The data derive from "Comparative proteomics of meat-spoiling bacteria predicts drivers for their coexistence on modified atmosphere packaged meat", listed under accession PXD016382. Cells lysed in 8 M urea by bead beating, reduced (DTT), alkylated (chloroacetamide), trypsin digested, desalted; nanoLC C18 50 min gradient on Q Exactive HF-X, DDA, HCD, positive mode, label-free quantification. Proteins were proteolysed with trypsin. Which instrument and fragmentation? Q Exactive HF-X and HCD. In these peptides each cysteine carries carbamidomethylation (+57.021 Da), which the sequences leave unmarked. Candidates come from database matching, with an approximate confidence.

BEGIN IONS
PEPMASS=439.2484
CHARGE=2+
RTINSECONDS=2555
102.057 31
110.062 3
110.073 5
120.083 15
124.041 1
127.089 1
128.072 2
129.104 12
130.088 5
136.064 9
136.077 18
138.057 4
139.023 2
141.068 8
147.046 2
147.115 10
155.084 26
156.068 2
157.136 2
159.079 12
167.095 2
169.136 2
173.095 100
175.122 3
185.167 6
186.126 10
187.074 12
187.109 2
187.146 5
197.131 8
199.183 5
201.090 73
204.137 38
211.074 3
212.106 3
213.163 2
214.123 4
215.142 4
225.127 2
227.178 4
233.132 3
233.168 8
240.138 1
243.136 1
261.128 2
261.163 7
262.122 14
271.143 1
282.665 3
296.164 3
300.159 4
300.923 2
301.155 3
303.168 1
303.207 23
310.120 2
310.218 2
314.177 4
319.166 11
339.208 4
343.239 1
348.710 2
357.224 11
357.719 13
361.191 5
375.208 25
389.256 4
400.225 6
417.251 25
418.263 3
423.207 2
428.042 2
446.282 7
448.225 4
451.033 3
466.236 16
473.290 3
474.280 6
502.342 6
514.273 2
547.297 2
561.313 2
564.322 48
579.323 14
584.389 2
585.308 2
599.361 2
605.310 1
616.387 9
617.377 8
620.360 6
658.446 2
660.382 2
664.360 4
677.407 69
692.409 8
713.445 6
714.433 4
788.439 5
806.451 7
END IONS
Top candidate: AELFNVGK - high
Modified residues: none; Precursor error: +13.4 ppm; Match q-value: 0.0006; From protein: Ribosome maturation factor RimM (rimM, A0AAW9K891); Residues: 2-9; Taxon: Carnobacterium maltaromaticum; Measured neutral mass: 876.482 Da; Stretches of unproven order: none
Labelled peaks: E immonium (102.057) | F immonium (120.083) | y1-H2O (129.104) | y1-NH3 (130.088) | y1 (147.115) | a2 (173.095) | y2-H2O (186.126) | y2-NH3 (187.109) | b2 (201.090) | y2 (204.137) | internal NV (214.123) | internal EL-CO (215.142) | internal EL-H2O (225.127) | internal LF-CO (233.168) | internal EL (243.136) | internal LF (261.163) | internal FN (262.122) | internal NVG (271.143) | y5++ (282.665) | b3-H2O (296.164) | y3 (303.207) | b3 (314.177) | y6++ (339.208) | internal FNV (361.191) | internal LFN (375.208) | y4-NH3 (400.225) | y4 (417.251) | internal LFNV (474.280) | y5-NH3 (547.297) | y5 (564.322) | y6-NH3 (660.382) | y6 (677.407) | y7-H2O (788.439) | y7 (806.451)
Probably mixed in: YPNLTIR, charge 2, m/z 438.76; its peaks: y1 (175.122) | b2 (261.128) | y3 (389.256) | y4 (502.342) | y5 (616.387) | y6 (713.445)